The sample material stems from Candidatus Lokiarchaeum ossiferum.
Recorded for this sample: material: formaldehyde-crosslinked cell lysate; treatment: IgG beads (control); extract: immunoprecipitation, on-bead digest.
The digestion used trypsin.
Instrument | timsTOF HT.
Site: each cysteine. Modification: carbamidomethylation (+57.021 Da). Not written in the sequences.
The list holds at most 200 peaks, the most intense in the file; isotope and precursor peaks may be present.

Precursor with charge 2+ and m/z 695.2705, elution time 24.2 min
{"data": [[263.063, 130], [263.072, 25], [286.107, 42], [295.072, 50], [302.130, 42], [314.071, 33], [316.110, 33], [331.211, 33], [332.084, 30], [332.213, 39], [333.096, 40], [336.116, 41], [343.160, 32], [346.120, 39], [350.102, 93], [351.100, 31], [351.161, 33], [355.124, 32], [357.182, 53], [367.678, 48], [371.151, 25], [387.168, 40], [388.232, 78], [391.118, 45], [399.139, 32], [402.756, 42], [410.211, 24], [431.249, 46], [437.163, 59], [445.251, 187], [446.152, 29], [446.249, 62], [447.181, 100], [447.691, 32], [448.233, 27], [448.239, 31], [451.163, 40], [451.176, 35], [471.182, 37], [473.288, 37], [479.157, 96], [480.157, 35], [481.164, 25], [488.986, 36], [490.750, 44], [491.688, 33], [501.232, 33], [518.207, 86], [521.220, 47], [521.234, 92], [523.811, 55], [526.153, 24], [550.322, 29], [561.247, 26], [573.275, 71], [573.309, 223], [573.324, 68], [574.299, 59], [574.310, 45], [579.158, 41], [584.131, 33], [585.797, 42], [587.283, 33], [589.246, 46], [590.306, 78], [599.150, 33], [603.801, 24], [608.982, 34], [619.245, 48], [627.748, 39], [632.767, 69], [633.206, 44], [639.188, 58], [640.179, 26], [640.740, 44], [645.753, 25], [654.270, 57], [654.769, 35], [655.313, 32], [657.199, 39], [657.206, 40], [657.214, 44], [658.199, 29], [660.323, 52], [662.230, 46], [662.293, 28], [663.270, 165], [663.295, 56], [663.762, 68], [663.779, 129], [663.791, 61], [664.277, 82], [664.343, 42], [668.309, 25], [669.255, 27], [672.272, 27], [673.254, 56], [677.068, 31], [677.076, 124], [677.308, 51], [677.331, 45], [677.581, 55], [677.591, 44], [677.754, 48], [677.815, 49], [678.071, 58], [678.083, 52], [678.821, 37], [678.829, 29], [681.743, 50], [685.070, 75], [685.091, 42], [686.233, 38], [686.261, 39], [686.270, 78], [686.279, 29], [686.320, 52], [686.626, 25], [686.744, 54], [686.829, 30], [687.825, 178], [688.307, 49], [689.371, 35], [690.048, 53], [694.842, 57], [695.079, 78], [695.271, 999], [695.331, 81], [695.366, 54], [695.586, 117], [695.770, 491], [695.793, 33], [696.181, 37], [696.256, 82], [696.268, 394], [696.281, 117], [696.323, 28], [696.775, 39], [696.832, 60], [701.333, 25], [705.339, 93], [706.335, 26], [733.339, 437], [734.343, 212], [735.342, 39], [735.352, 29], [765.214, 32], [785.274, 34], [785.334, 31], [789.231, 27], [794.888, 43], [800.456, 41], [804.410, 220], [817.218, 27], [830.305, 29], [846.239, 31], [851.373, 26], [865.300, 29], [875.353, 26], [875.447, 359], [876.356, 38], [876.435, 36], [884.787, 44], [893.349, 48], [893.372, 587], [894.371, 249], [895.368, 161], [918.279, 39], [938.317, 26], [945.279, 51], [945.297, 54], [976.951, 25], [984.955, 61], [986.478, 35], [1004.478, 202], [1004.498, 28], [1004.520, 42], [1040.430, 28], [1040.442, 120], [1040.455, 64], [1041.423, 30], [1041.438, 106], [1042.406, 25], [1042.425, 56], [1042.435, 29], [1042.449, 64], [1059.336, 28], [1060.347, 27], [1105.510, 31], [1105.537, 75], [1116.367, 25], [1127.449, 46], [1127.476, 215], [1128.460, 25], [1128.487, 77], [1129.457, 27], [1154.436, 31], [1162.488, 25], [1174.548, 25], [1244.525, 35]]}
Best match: M[+15.9949]DSFCCGAGGGVR
Probability: 0.99
Monoisotopic mass: 1388.5271 Da
Precursor error: -0.5 ppm
Explained intensity: 35%
Bonds covered: 9 of 12
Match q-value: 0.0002
Taxon: Candidatus Lokiarchaeum
Precursor neutral mass: 1388.526 Da
Fragment matches: 331.211 -> y3 | 388.232 -> y4 | 445.251 -> y5 | 573.309 -> y7 | 733.339 -> y8 | 893.372 -> y9 | 447.181 -> y9²⁺ | 1040.442 -> y10 | 1127.476 -> y11 | 263.072 -> b2 | 350.102 -> b3 | 657.199 -> b5 | 817.218 -> b6 | 945.297 -> b8 | 1059.336 -> b10 | 1116.367 -> b11 | 876.356 -> y9-NH3 | 479.157 -> b4-H2O | 639.188 -> b5-H2O | 938.317 -> b9-CH4SO | 663.270 -> precursor-CH4SO²⁺ | 686.270 -> precursor-H2O²⁺ | 695.271 -> precursor²⁺ | 346.120 -> int CGAG | 480.157 -> b4-H2O 13C | 574.310 -> y7 13C | 658.199 -> b5 13C | 734.343 -> y8 13C | 735.342 -> y8 13C2 | 735.352 -> y8 13C2 | 894.371 -> y9 13C | 895.368 -> y9 13C2 | 1041.438 -> y10 13C | 1042.435 -> y10 13C2 | 1060.347 -> b10 13C | 1128.487 -> y11 13C